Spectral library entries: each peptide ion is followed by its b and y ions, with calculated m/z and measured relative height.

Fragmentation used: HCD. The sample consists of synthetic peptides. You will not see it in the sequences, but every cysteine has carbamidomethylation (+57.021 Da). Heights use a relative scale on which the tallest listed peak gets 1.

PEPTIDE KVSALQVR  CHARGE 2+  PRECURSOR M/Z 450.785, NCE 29
175.119 (I=0.080) = y(1)
228.171 (I=0.060) = b(2)
274.187 (I=0.010) = y(2)
402.246 (I=0.030) = y(3)
515.330 (I=0.070) = y(4)
586.367 (I=0.090) = y(5)
673.399 (I=1.000) = y(6)
772.468 (I=0.400) = y(7)

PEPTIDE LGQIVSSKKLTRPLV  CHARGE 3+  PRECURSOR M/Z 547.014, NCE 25
171.113 (I=0.154) = b(2)
299.171 (I=0.385) = b(3)
564.859 (I=0.308) = y(10)++
614.393 (I=0.692) = y(11)++
670.935 (I=0.846) = y(12)++
698.456 (I=0.077) = y(6)
734.964 (I=0.385) = y(13)++
763.475 (I=1.000) = y(14)++

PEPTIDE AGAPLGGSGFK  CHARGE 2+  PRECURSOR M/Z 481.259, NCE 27
129.066 (I=0.060) = b(2)
200.103 (I=0.070) = b(3)
297.156 (I=0.010) = b(4)
381.711 (I=1.000) = y(8)++
410.240 (I=0.010) = b(5)
417.229 (I=0.080) = y(9)++
495.256 (I=0.020) = y(5)
552.278 (I=0.180) = y(6)
665.362 (I=0.090) = y(7)
762.414 (I=0.210) = y(8)
890.473 (I=0.020) = y(10)

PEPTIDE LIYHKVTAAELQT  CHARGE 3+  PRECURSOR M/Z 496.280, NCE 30
120.066 (I=1.000) = y(1)
227.175 (I=0.450) = b(2)
248.124 (I=0.050) = y(2)
377.734 (I=0.020) = b(6)++
390.239 (I=0.030) = b(3)
428.258 (I=0.040) = b(7)++
463.777 (I=0.090) = b(8)++
499.295 (I=0.230) = b(9)++
527.298 (I=0.100) = b(4)
563.816 (I=0.800) = b(10)++
620.358 (I=0.320) = b(11)++
655.393 (I=0.080) = b(5)
684.388 (I=0.050) = b(12)++
754.461 (I=0.120) = b(6)
855.509 (I=0.040) = b(7)
926.546 (I=0.050) = b(8)
997.583 (I=0.090) = b(9)
1126.625 (I=0.240) = b(10)
1239.710 (I=0.040) = b(11)

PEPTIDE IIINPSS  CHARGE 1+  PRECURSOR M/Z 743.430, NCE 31
193.082 (I=0.070) = y(2)
227.175 (I=0.710) = b(2)
290.135 (I=1.000) = y(3)
340.259 (I=0.180) = b(3)
404.178 (I=0.270) = y(4)
454.302 (I=0.140) = b(4)

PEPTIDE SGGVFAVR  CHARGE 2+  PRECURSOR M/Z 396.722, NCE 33
145.061 (I=0.250) = b(2)
175.119 (I=0.290) = y(1)
202.082 (I=0.330) = b(3)
246.650 (I=0.020) = y(4)++
274.187 (I=0.060) = y(2)
301.151 (I=0.020) = b(4)
345.224 (I=0.280) = y(3)
492.293 (I=1.000) = y(4)
591.361 (I=0.120) = y(5)
648.383 (I=0.290) = y(6)
705.404 (I=0.180) = y(7)

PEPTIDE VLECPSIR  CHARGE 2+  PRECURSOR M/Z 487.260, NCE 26
175.119 (I=0.030) = y(1)
213.160 (I=0.340) = b(2)
236.648 (I=0.050) = y(4)++
316.663 (I=0.070) = y(5)++
342.202 (I=0.080) = b(3)
375.235 (I=0.020) = y(3)
381.184 (I=0.060) = y(6)++
437.726 (I=0.120) = y(7)++
472.288 (I=0.520) = y(4)
502.233 (I=0.020) = b(4)
632.318 (I=0.430) = y(5)
761.361 (I=1.000) = y(6)
874.445 (I=0.150) = y(7)

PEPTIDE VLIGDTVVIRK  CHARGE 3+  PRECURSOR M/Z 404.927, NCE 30
147.113 (I=0.080) = y(1)
213.160 (I=0.390) = b(2)
303.214 (I=0.100) = y(2)
307.721 (I=0.030) = y(5)++
358.245 (I=0.110) = y(6)++
415.758 (I=0.080) = y(7)++
416.298 (I=0.290) = y(3)
444.269 (I=0.370) = y(8)++
500.811 (I=0.440) = y(9)++
515.366 (I=0.720) = y(4)
557.353 (I=0.060) = y(10)++
614.435 (I=0.310) = y(5)
715.482 (I=0.280) = y(6)
830.509 (I=0.230) = y(7)
887.531 (I=1.000) = y(8)
1000.615 (I=0.060) = y(9)

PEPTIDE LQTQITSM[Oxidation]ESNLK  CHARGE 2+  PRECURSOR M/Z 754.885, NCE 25
147.113 (I=0.070) = y(1)
242.150 (I=0.830) = b(2)
260.197 (I=0.060) = y(2)
343.198 (I=0.290) = b(3)
374.240 (I=0.050) = y(3)
461.272 (I=0.110) = y(4)
471.256 (I=0.200) = b(4)
583.790 (I=0.020) = y(10)++
584.340 (I=0.210) = b(5)
590.314 (I=0.080) = y(5)
634.314 (I=0.250) = y(11)++
685.388 (I=0.050) = b(6)
698.343 (I=0.060) = y(12)++
737.350 (I=0.260) = y(6)
824.382 (I=0.320) = y(7)
919.455 (I=0.010) = b(8)
925.430 (I=1.000) = y(8)
1038.514 (I=0.480) = y(9)
1048.498 (I=0.020) = b(9)
1135.530 (I=0.020) = b(10)
1166.572 (I=0.280) = y(10)
1267.620 (I=0.820) = y(11)
1362.657 (I=0.040) = b(12)

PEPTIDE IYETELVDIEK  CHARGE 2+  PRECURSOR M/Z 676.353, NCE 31
147.113 (I=0.170) = y(1)
276.155 (I=0.080) = y(2)
277.155 (I=0.620) = b(2)
389.239 (I=0.150) = y(3)
406.197 (I=0.110) = b(3)
504.266 (I=0.330) = y(4)
507.245 (I=0.050) = b(4)
603.335 (I=0.290) = y(5)
619.811 (I=0.050) = y(10)++
636.288 (I=0.060) = b(5)
716.419 (I=0.320) = y(6)
845.461 (I=0.250) = y(7)
946.509 (I=0.680) = y(8)
963.467 (I=0.020) = b(8)
1075.552 (I=1.000) = y(9)
1076.551 (I=0.360) = b(9)
1238.615 (I=0.310) = y(10)

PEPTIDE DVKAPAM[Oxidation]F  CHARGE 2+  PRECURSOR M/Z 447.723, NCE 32
166.086 (I=0.620) = y(1)
215.103 (I=0.120) = b(2)
256.147 (I=0.070) = b(5)++
291.666 (I=0.030) = b(6)++
313.122 (I=0.180) = y(2)
343.198 (I=0.050) = b(3)
384.159 (I=0.030) = y(3)
414.235 (I=0.430) = b(4)
481.212 (I=0.260) = y(4)
511.287 (I=0.090) = b(5)
552.249 (I=0.090) = y(5)
582.325 (I=1.000) = b(6)
680.344 (I=0.260) = y(6)
729.360 (I=0.050) = b(7)